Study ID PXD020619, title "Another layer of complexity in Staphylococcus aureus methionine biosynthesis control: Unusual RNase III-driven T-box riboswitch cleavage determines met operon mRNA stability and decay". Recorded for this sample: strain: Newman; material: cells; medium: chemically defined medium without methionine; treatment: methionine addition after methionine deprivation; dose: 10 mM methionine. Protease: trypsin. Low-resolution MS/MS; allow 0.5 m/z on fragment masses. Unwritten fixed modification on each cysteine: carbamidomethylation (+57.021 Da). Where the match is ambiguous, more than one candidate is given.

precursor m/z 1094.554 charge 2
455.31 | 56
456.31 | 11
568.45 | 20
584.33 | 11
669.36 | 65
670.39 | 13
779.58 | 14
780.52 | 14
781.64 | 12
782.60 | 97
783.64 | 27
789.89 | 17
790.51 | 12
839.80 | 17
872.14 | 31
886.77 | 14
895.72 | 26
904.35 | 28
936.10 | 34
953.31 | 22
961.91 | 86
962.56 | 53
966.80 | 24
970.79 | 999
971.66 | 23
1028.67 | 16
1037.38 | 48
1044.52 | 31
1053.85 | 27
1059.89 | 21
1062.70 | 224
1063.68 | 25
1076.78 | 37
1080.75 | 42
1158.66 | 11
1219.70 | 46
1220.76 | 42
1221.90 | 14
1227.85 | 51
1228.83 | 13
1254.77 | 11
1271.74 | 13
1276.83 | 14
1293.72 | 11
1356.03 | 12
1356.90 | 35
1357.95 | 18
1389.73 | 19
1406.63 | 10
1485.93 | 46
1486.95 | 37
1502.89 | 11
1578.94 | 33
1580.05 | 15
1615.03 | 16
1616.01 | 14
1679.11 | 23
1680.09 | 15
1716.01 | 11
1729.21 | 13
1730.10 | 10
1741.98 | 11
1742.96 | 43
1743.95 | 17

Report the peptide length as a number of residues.
It has 19 residues.

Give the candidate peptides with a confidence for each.
TFPNNEEEFNAILTLSVNK[Label:13C(6)15N(2)]
Confidence in the match: firm, 99%
Also possible: none found

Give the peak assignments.
455.31 is y4, 568.45 is y5, 669.36 is y6, 782.60 is y7, 895.72 is y8, 966.80 is y9, 1080.75 is y10, 1227.85 is y11, 1356.90 is y12, 1485.93 is y13, 970.79 is y17^2, 1062.70 is y10-H2O, 961.91 is y17-H2O^2, 456.31 is y4 iso1, 670.39 is y6 iso1, 783.64 is y7 iso1, 1228.83 is y11 iso1, 1357.95 is y12 iso1, 1486.95 is y13 iso1

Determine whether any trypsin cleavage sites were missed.
No missed sites.

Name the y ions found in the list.
y4, y5, y6, y7, y8, y9, y10, y11, y12, y13 and y17.

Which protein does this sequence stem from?
Uncharacterized protein (GZ130_12730, A0ABD6JJJ6), residues 52 to 70; number of other genes with the same peptide: 9.